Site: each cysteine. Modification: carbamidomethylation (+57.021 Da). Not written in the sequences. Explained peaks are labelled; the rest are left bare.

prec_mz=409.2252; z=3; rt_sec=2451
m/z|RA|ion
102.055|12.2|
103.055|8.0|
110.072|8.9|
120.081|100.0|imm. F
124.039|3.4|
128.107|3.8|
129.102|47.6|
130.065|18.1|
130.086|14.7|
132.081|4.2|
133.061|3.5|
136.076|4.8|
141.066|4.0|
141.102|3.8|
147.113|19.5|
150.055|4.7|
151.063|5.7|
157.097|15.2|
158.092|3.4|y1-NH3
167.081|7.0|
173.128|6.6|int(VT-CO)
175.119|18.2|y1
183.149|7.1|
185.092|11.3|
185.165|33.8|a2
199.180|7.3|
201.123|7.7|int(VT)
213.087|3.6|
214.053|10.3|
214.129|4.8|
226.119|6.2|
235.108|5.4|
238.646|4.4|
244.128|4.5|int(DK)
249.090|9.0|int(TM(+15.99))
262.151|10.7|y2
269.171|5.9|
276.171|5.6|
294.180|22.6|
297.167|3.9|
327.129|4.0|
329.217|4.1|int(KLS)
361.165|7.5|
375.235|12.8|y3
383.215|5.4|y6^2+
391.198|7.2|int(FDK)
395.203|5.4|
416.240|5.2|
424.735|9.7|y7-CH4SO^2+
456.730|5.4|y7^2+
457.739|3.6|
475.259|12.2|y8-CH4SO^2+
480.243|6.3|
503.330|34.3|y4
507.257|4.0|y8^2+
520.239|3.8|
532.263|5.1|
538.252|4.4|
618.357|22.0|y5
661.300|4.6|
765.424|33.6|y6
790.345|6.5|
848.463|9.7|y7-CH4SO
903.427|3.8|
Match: LVTM(+15.99)FDKLSR
Assignment confidence: almost certain, 99%
PTMs: oxidation on M4
Error: +0.1 ppm
Intensity explained: 50%
Bonds covered: 8 of 9
Taxon: Homo sapiens

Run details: The material is from Homo sapiens. Conditions of this sample: strain: HUVEC (primary human umbilical vein endothelial cells); material: endothelial cells; treatment: interleukin 1-beta; extract: cytoplasmic fraction; method: Q Exactive, data-dependent acquisition, label-free. The digesting enzyme was trypsin. Fragmentation = HCD.